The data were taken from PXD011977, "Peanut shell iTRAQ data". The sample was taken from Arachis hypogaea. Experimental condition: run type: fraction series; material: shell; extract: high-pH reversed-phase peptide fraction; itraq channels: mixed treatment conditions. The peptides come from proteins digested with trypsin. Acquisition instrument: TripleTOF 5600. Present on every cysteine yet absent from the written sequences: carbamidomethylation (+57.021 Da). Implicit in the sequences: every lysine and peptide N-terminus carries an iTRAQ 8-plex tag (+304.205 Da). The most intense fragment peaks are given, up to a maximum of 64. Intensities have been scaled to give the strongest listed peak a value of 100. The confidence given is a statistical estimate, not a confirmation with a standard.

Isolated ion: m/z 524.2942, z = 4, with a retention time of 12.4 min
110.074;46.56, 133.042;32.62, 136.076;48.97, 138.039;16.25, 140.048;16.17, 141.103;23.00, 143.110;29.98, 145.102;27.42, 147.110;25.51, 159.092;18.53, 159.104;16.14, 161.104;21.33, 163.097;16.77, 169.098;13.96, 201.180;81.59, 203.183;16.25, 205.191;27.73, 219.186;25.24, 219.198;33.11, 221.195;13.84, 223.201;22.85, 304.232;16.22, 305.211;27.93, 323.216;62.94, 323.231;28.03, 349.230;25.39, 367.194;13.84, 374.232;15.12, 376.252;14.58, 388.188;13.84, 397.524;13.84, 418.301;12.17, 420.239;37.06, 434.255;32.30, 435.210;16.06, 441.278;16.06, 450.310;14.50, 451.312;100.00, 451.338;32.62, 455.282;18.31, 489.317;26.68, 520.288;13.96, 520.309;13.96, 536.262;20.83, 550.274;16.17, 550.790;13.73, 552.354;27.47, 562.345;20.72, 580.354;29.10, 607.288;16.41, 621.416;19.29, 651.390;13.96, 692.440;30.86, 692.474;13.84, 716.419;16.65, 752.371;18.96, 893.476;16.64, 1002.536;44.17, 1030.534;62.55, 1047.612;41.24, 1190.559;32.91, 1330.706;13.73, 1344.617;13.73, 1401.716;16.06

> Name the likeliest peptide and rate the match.
DRPYGHCLVAGIK
Match probability: 0.98

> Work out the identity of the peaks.
451.312,y1
621.416,y3
420.239,b1
893.476,b5
1030.534,b6
1190.559,b7
397.524,b7(3+)
1047.612,y7-17
1002.536,a6
110.074,imm. H
133.042,imm. C(cam)
136.076,imm. Y
305.211,whole tag

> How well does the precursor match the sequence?
Error -9.0 ppm vs. calculated m/z 524.2989.

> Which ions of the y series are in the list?
y1 and y3.

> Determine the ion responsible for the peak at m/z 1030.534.
The ion b6 gives the peak at m/z 1030.534; it corresponds to the first 6 residues (DRPYGH), charge 1+.

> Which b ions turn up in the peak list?
b1, b5, b6 and b7.